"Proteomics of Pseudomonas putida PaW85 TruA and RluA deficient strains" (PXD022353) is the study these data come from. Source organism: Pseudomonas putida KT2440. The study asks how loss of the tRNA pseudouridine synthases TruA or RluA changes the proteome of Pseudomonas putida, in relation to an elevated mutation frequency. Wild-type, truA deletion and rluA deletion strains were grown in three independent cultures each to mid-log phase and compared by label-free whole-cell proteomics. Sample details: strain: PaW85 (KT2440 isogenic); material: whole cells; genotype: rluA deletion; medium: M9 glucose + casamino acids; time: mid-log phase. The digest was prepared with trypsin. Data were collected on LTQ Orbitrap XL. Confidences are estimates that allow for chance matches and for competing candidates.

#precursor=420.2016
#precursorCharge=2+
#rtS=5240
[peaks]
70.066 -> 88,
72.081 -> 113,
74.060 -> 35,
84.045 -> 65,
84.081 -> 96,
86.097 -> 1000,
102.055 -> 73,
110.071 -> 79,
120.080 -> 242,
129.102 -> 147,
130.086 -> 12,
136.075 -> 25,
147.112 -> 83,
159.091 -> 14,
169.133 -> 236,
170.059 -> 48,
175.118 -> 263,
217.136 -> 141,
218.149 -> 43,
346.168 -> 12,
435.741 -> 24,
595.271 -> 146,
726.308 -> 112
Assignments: 147.112 -> y1; 218.149 -> y2; 595.271 -> y5; 726.308 -> y6; 129.102 -> y1-H2O; 130.086 -> y1-NH3; 217.136 -> a2; 84.081 -> immonium K-NH3; 86.097 -> immonium L/I; 120.080 -> immonium F
Interpretation: LMDDFAK
Posterior probability: 95%
Modifications: none
Calculated monoisotopic mass: 838.3895 Da
Error: -1.0 ppm